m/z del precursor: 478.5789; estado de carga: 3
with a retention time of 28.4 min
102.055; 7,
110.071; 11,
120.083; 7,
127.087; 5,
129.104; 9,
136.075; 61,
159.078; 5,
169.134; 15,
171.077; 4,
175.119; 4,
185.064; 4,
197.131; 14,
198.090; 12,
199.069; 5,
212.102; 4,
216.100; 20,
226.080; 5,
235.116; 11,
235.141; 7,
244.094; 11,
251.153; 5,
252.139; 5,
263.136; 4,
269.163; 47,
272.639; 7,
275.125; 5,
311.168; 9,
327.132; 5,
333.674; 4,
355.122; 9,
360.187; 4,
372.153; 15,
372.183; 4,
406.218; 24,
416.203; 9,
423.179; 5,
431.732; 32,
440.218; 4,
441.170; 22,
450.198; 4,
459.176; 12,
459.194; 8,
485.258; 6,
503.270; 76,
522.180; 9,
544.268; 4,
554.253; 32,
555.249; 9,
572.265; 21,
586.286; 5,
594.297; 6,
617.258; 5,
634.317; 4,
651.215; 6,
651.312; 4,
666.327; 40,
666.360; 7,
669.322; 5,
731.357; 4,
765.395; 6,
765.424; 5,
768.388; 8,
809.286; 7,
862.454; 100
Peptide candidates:
1. NEQSIPVYPHHL: 0.99
Monoisotopic mass: 1432.7099 Da
Explained intensity: 73%
Neutral mass: 1432.715 Da
Order taken from the database: N1-E2, H11-L12
Fragment matches: 269.163: y2 +HL | 406.218: y3 +H | 503.270: y4 +P | 252.139: y4(2+) | 666.327: y5 +Y | 333.674: y5(2+) | 765.395: y6 +V | 862.454: y7 +P | 431.732: y7(2+) | 244.094: b2 +NE | 372.153: b3 +Q | 459.176: b4 +S | 572.265: b5 +I | 669.322: b6 +P | 768.388: b7 +V | 485.258: y4-H2O | 226.080: b2-H2O | 355.122: b3-NH3 | 441.170: b4-H2O | 554.253: b5-H2O | 555.249: b5-NH3 | 651.312: b6-H2O | 216.100: a2 | 544.268: a5 | 275.125: internal-HH | 731.357: internal-PVYPHH | 102.055: imm. E | 110.071: imm. H | 136.075: imm. Y

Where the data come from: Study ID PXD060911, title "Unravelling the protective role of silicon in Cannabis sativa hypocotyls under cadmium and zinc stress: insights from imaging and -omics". The sample under study is from Cannabis sativa. Recorded for this sample: material: hypocotyl; treatment: cadmium + silicon. Proteins were subjected to digestion with trypsin. Spectra from TripleTOF 6600, fragmentation method CID.